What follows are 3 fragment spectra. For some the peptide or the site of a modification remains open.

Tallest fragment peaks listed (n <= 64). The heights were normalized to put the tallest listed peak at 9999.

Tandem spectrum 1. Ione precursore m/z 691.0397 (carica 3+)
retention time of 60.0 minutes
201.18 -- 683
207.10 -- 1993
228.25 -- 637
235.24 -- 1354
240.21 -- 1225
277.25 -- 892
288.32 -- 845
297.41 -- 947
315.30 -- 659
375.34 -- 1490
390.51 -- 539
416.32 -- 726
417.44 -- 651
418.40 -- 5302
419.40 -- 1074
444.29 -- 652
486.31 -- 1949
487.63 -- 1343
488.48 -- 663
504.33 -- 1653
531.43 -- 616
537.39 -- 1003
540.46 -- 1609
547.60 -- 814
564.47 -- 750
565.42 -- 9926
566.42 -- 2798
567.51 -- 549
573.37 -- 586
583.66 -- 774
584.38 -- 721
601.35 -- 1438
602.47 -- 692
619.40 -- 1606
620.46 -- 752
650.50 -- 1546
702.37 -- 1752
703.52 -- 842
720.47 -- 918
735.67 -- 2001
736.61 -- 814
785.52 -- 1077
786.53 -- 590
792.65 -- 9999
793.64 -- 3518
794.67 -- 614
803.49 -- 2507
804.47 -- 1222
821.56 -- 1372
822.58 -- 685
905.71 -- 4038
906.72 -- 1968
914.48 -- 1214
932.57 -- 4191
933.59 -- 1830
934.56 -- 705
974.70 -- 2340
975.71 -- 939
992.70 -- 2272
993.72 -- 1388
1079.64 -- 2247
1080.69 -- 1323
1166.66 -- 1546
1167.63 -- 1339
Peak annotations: no assignments
Best hit: unassigned

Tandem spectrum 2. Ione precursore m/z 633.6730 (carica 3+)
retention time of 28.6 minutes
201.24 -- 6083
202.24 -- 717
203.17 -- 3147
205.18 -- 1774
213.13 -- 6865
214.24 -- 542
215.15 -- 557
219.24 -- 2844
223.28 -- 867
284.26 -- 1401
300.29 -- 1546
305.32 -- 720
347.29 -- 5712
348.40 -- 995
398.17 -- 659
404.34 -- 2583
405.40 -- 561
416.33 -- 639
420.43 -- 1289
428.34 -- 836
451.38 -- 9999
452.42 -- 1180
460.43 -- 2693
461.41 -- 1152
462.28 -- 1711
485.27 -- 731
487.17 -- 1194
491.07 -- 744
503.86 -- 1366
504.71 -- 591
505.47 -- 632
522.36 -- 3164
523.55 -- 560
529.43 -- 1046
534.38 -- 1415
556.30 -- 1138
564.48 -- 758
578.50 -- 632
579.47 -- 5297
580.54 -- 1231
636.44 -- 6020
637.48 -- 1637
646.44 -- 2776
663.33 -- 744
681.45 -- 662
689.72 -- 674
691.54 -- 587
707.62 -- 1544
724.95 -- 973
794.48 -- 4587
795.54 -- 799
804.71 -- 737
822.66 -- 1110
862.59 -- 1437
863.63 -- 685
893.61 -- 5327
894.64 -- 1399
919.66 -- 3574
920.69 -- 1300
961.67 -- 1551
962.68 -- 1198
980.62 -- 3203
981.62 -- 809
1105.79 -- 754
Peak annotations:
451.38,y1
522.36,y2
579.47,y3
636.44,y4
707.62,y5
822.66,y6
919.66,y7
460.43,y7^2+
503.86,y8^2+
1105.79,y9
420.43,b1
681.45,b3
794.48,b4
893.61,b5
980.62,b6
491.07,b6^2+
724.95,b12^2+
505.47,y2-NH3
663.33,b3-H2O
452.42,y1 13C
523.55,y2 13C
580.54,y3 13C
637.48,y4 13C
795.54,b4 13C
894.64,b5 13C
920.69,y7 13C
981.62,b6 13C
Best hit: (+304.21)-N(+0.98)C(+57.02)TIVSPDAGGAK(+304.21) [98%]
PTMs: an iTRAQ 8-plex tag on the N-terminus, deamidation on N1, carbamidomethylation on C2 and an iTRAQ 8-plex tag on K13 | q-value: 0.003

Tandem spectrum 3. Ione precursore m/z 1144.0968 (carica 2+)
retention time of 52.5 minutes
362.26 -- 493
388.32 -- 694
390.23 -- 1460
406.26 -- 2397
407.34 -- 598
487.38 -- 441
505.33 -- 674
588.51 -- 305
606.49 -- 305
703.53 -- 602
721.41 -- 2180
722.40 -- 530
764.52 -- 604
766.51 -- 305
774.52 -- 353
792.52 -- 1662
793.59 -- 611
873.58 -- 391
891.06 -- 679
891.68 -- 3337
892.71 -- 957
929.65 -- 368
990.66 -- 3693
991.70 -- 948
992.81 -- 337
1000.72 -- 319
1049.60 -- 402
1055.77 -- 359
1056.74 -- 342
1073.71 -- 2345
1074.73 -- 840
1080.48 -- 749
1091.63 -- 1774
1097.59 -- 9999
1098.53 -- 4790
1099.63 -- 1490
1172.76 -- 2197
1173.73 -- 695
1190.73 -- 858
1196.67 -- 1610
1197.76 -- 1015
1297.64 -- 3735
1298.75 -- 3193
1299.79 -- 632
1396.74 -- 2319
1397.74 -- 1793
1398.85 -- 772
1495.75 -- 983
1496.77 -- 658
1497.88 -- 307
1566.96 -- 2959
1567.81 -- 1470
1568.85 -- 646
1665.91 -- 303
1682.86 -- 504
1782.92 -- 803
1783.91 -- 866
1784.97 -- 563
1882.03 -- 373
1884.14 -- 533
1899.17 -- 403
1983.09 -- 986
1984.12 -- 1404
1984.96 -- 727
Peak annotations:
390.23,y3
766.51,y6
929.65,y7
1097.59,y9
1196.67,y10
1297.64,y11
1396.74,y12
1495.75,y13
1566.96,y14
1782.92,y16
1882.03,y17
406.26,b1
606.49,b3
721.41,b4
792.52,b5
891.68,b6
990.66,b7
1091.63,b8
1190.73,b9
1080.48,y9-NH3
487.38,b2-H2O
588.51,b3-H2O
703.53,b4-H2O
774.52,b5-H2O
873.58,b6-H2O
1073.71,b8-H2O
1172.76,b9-H2O
764.52,a5
407.34,b1 13C
722.40,b4 13C
793.59,b5 13C
892.71,b6 13C
991.70,b7 13C
1098.53,y9 13C
1197.76,y10 13C
1298.75,y11 13C
1397.74,y12 13C
1496.77,y13 13C
1567.81,y14 13C
1783.91,y16 13C
Best hit: (+304.21)-TVTN(+0.98)AVVTVPAYFNDSQR [98%]
PTMs: an iTRAQ 8-plex tag on the N-terminus and deamidation on N4 | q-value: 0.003

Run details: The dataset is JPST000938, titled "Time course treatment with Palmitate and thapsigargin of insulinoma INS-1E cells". Taxonomy: Rattus rattus. The protease used was trypsin. Setup: LTQ Orbitrap Velos, CID. Fragment masses are of low resolution, good to about 0.5 m/z.